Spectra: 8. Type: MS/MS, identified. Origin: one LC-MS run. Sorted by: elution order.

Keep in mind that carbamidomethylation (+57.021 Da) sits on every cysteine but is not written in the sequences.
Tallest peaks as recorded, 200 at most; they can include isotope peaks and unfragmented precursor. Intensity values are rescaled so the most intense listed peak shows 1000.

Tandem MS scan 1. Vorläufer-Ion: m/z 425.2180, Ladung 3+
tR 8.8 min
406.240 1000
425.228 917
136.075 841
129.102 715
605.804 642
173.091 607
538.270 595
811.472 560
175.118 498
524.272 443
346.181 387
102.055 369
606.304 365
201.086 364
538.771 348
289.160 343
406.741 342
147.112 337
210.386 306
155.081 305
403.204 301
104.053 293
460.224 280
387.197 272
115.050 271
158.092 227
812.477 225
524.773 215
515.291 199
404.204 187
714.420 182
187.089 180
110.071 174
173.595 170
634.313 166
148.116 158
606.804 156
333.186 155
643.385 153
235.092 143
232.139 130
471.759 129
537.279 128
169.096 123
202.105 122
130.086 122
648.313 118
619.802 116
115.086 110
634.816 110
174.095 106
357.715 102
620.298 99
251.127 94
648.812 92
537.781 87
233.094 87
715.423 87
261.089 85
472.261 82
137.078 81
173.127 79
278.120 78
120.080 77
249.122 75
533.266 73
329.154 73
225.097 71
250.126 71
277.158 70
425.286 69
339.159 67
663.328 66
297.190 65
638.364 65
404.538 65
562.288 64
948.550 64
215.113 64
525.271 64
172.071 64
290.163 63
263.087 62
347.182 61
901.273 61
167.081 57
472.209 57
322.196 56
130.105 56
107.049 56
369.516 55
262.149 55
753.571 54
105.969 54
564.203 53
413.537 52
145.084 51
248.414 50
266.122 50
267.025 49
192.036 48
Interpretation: AEMMPAKKPDR (prob. 99%)
Matched intensity: 32%
Fragment ions:
406.240 → y7^2+
173.091 → a2
811.472 → y7
175.118 → y1
102.055 → imm(E)
201.086 → b2
406.741 → y7^2+ M+1
104.053 → imm(M)
387.197 → y3
158.092 → y1-NH3
812.477 → y7 M+1
515.291 → y4
714.420 → y6
643.385 → y5
471.759 → y8^2+
537.279 → y9^2+
174.095 → a2 M+1
357.715 → y6^2+
537.781 → y9^2+ M+1
715.423 → y6 M+1
472.261 → y8^2+ M+1
425.286 → internal PAKK
297.190 → internal PAK
322.196 → y5^2+

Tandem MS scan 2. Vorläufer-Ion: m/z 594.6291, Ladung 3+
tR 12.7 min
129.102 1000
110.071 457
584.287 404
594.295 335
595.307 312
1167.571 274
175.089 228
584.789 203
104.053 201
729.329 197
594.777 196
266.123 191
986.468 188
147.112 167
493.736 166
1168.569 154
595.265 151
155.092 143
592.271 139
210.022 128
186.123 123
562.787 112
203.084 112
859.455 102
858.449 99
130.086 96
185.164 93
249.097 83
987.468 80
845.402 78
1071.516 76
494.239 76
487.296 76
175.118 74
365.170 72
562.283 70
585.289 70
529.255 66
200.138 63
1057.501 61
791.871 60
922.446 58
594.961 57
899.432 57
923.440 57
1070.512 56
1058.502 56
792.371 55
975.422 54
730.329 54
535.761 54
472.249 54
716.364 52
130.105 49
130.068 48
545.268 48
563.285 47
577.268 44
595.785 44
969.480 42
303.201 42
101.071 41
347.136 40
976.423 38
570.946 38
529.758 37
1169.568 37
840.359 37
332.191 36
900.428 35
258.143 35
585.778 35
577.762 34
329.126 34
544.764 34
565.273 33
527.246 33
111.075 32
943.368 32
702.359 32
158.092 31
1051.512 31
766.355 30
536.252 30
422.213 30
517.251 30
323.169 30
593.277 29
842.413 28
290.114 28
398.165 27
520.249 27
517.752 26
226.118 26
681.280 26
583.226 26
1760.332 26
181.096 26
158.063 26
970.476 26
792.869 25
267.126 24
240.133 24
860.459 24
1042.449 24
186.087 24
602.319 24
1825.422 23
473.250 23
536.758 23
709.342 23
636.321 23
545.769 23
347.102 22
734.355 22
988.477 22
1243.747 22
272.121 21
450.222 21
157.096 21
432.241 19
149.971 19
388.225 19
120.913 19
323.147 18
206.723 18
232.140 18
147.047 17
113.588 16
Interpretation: AKDDGKPPQENDVNVR (prob. 99%)
Matched intensity: 20%
Fragment ions:
584.287 → y10^2+
1167.571 → y10
584.789 → y10^2+ M+1
1168.569 → y10 M+1
845.402 → y7
487.296 → y4
175.118 → y1
585.289 → y10^2+ M+2
200.138 → b2
791.871 → y14^2+
1070.512 → y9
792.371 → y14^2+ M+1
535.761 → y9^2+
716.364 → y6
101.071 → imm(Q)
570.946 → y15^3+
1169.568 → y10 M+2
527.246 → y9-NH3^2+
158.092 → y1-NH3
792.869 → y14^2+ M+2
602.319 → y5
734.355 → y13^2+
388.225 → y3

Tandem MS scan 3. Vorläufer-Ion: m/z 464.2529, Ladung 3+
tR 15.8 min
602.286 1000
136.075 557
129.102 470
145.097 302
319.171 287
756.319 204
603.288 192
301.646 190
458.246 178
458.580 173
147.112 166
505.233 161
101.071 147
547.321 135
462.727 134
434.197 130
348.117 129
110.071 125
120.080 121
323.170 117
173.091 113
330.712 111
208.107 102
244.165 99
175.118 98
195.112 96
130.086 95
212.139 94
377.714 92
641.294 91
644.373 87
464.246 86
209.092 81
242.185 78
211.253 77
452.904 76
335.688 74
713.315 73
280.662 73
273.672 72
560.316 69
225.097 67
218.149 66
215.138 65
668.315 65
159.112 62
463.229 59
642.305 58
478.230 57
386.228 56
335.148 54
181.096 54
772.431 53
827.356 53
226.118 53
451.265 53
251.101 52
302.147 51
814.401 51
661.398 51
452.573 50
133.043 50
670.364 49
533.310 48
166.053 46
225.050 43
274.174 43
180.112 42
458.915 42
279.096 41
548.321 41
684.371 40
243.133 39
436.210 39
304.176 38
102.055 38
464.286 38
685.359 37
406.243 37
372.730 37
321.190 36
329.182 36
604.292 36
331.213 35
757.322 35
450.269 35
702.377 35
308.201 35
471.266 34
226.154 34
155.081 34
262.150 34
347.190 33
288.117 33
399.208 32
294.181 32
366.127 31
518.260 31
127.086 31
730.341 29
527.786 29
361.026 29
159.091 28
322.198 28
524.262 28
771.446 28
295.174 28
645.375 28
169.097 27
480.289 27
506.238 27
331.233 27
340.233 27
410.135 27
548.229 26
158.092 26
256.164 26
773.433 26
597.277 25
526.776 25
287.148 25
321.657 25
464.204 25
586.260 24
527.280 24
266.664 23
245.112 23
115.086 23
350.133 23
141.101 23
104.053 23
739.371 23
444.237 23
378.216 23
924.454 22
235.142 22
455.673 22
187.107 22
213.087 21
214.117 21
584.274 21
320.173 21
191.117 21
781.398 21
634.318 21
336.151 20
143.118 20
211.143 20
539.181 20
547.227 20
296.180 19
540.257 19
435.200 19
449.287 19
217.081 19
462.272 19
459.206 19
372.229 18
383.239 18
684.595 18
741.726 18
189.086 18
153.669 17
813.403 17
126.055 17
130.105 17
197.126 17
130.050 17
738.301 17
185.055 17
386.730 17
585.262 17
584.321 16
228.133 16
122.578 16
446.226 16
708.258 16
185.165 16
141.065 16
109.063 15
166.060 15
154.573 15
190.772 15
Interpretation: QPIKPPQPADGSR (prob. 99%)
Matched intensity: 39%
Fragment ions:
602.286 → y6
319.171 → y3
603.288 → y6 M+1
301.646 → y6^2+
458.246 → p-H2O^3+
458.580 → p-H2O^3+ M+1
505.233 → y5
101.071 → a1
547.321 → b5-NH3
434.197 → y4
323.170 → internal PPQ
208.107 → b2-H2O
175.118 → y1
644.373 → b6-NH3
464.246 → p^3+
209.092 → b2-NH3
713.315 → y7-NH3
273.672 → b5-H2O^2+
386.228 → b7-H2O^2+
772.431 → b7-NH3
226.118 → b2
451.265 → internal KPPQ
302.147 → y6^2+ M+1
661.398 → b6
274.174 → b5-H2O^2+ M+1
458.915 → p-H2O^3+ M+2
548.321 → b5-NH3 M+1
321.190 → b3-H2O
604.292 → y6 M+2
450.269 → b4-NH3
262.150 → y2
518.260 → y10-NH3^2+
730.341 → y7
527.786 → b10-H2O^2+
322.198 → b6-H2O^2+
771.446 → b7-H2O
645.375 → b6-NH3 M+1
506.238 → y5 M+1
158.092 → y1-NH3
773.433 → b7-NH3 M+1
526.776 → y10^2+
527.280 → y10^2+ M+1
924.454 → y9
584.274 → y6-H2O
320.173 → y3 M+1
435.200 → y4 M+1
449.287 → b4-H2O
386.730 → b7-H2O^2+ M+1
585.262 → y6-NH3

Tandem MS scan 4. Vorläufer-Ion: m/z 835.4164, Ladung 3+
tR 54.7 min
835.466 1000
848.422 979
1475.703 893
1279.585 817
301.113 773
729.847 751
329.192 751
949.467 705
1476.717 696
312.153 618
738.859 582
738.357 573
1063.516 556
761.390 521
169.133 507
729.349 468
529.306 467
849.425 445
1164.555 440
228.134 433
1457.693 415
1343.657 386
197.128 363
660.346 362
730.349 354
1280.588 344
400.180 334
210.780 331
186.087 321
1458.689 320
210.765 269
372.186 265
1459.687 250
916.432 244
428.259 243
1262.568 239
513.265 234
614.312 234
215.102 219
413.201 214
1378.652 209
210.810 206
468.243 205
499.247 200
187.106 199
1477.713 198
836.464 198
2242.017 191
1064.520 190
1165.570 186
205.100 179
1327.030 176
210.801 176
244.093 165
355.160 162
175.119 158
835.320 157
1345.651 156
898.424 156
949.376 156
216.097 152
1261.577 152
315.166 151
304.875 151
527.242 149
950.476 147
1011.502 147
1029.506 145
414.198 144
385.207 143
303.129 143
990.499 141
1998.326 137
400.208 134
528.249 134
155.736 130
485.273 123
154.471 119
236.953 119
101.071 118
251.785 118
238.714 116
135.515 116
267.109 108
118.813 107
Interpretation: GQDVLTTSGGIPVDTNTSTMTVGPR (prob. 99%)
Matched intensity: 76%
Fragment ions:
848.422 → y8
1475.703 → y14
1279.585 → y12
301.113 → b3
729.847 → y14-NH3^2+
329.192 → y3
949.467 → y9
1476.717 → y14 M+1
312.153 → internal PVD
738.859 → y14^2+ M+1
738.357 → y14^2+
1063.516 → y10
761.390 → y7
169.133 → internal PV-CO
729.349 → y14-H2O^2+
529.306 → y5
849.425 → y8 M+1
1164.555 → y11
228.134 → internal GGI
1457.693 → y14-H2O
197.128 → internal PV
660.346 → y6
730.349 → y14-NH3^2+ M+1
1280.588 → y12 M+1
400.180 → b4
186.087 → b2
1458.689 → y14-H2O M+1
372.186 → a4
1459.687 → y14-H2O M+2
916.432 → b10
428.259 → y4
1262.568 → y12-NH3
513.265 → b5
614.312 → b6
215.102 → internal DV
413.201 → internal PVDT
1378.652 → y13
187.106 → internal DV-CO
1477.713 → y14 M+2
1064.520 → y10 M+1
244.093 → internal QD
175.119 → y1
898.424 → b10-H2O
216.097 → internal TN
1261.577 → y12-H2O
315.166 → internal SGGI
527.242 → internal PVDTN
950.476 → y9 M+1
1011.502 → b11-H2O
1029.506 → b11
303.129 → internal NTS
485.273 → a5
101.071 → imm(Q)

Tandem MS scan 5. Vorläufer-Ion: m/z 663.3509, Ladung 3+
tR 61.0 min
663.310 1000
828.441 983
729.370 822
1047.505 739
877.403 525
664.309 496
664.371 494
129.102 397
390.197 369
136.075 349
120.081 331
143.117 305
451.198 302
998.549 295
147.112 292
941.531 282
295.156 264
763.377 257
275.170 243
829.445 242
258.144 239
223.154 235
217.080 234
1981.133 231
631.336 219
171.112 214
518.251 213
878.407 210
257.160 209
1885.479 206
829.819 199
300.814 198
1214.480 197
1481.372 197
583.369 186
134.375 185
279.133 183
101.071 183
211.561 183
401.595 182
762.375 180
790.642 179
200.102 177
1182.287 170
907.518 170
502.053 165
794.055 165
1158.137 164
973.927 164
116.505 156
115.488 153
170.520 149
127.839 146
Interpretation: KPTSSLDVLGLDMLQDQK (prob. 99%)
Matched intensity: 47%
Fragment ions:
828.441 → b8
729.370 → b7
1047.505 → y9
877.403 → y7
129.102 → y1-H2O
390.197 → y3
143.117 → internal LG-CO
998.549 → b10
147.112 → y1
941.531 → b9
275.170 → y2
829.445 → b8 M+1
258.144 → y2-NH3
631.336 → y5
171.112 → internal LG
518.251 → y4
878.407 → y7 M+1
257.160 → y2-H2O
101.071 → imm(Q)
762.375 → y6

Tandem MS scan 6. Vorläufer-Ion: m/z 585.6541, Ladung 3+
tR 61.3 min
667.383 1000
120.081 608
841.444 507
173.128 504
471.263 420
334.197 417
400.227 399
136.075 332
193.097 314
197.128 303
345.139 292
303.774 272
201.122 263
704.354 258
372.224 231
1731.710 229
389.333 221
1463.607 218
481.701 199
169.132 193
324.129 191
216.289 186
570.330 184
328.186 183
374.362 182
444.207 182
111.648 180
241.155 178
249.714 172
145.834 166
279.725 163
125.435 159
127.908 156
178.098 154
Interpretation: TQDVIFPLSSPVAPAGR (prob. 99%)
Matched intensity: 59%
Fragment ions:
667.383 → y7
120.081 → imm(F)
841.444 → y9
173.128 → internal LS-CO
471.263 → y5
334.197 → y7^2+
400.227 → y4
197.128 → internal PV
345.139 → b3
201.122 → internal LS
704.354 → b6
169.132 → internal PV-CO
570.330 → y6
328.186 → internal DVI
444.207 → b4

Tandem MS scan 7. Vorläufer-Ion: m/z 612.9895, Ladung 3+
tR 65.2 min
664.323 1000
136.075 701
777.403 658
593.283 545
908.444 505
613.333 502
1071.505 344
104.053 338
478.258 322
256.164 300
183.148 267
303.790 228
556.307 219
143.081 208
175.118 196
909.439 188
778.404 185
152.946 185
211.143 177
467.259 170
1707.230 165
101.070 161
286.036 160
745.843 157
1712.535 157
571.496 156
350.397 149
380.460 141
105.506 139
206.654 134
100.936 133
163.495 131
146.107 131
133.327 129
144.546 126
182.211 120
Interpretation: AALAASAPIYMLADTTTR (prob. 99%)
Matched intensity: 66%
Fragment ions:
664.323 → y6
136.075 → imm(Y)
777.403 → y7
593.283 → y5
908.444 → y8
1071.505 → y9
104.053 → imm(M)
478.258 → y4
256.164 → b3
183.148 → internal PI-CO
556.307 → b7
143.081 → b2
175.118 → y1
909.439 → y8 M+1
778.404 → y7 M+1
211.143 → internal PI
467.259 → b6-H2O

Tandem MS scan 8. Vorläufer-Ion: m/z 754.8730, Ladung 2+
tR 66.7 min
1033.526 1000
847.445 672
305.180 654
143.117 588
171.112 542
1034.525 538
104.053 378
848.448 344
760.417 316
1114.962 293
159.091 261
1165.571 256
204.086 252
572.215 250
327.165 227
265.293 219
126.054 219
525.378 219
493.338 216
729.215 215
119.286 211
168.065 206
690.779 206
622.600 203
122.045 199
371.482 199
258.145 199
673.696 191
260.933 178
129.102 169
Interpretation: GLSSMWSDLGAVTGK (prob. 90%)
Matched intensity: 61%
Fragment ions:
1033.526 → y10
847.445 → y9
305.180 → y3
143.117 → a2
171.112 → b2
1034.525 → y10 M+1
104.053 → imm(M)
848.448 → y9 M+1
760.417 → y8
159.091 → imm(W)
327.165 → b4-H2O
258.145 → b3
129.102 → y1-H2O

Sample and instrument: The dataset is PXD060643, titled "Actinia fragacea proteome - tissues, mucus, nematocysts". Source species: Actinia fragacea. Sample details: extract: SDT buffer protein extract, trypsin digest. The peptides result from digestion with trypsin. Instrument | Q Exactive HF.